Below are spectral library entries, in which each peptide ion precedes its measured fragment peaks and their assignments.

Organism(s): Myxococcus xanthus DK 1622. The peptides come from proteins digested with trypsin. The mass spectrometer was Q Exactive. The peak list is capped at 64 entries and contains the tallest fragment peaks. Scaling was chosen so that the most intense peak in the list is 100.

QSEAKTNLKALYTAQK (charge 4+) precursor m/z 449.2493
    pic 129.103 / 100 (y1-H2O)
    pic 136.076 / 74 (immonium Y)
    pic 447.257 / 37 (y4)
    pic 570.377 / 29
    pic 346.209 / 26 (y3)
    pic 335.689 / 25
    pic 258.145 / 25 (y2-NH3)
    pic 670.371 / 22
    pic 147.113 / 21 (y1)
    pic 130.086 / 18 (y1-NH3)
    pic 285.690 / 18
    pic 610.321 / 17 (y5)
    pic 217.082 / 17
    pic 171.077 / 17
    pic 257.161 / 14 (y2-H2O)
    pic 502.279 / 13
    pic 199.181 / 13
    pic 794.442 / 12 (y7)
    pic 501.278 / 12
    pic 434.579 / 12
    pic 240.135 / 12
    pic 157.134 / 12
    pic 326.684 / 11
    pic 126.055 / 11
    pic 275.171 / 11 (y2)
    pic 518.776 / 10
    pic 573.318 / 10
    pic 175.119 / 10
    pic 169.097 / 9
    pic 199.072 / 9 (b2-NH3)
    pic 141.102 / 9
    pic 198.087 / 9 (b2-H2O)
    pic 527.783 / 9 (b10-NH3++)
    pic 380.226 / 9
    pic 200.103 / 8
    pic 669.368 / 8
    pic 342.232 / 8
    pic 872.448 / 8 (b8)
    pic 200.139 / 8
    pic 216.098 / 8 (b2)
    pic 189.087 / 8
    pic 723.405 / 7 (y6)
    pic 537.751 / 7
    pic 335.187 / 7
    pic 328.112 / 7 (b3-NH3)
    pic 173.092 / 6
    pic 572.314 / 6
    pic 185.129 / 6
    pic 584.329 / 6
    pic 265.119 / 6
    pic 398.165 / 6 (b4-H2O)
    pic 855.427 / 6 (b8-NH3)
    pic 327.129 / 5 (b3-H2O)
    pic 363.024 / 5
    pic 129.066 / 5
    pic 440.253 / 5
    pic 329.182 / 5 (y3-NH3)
    pic 311.171 / 5
    pic 413.721 / 5
    pic 283.140 / 5
    pic 444.995 / 5 (parent-NH3++++)
    pic 183.077 / 5
    pic 625.858 / 5 (y11++)
    pic 145.097 / 5
Match confidence: very strong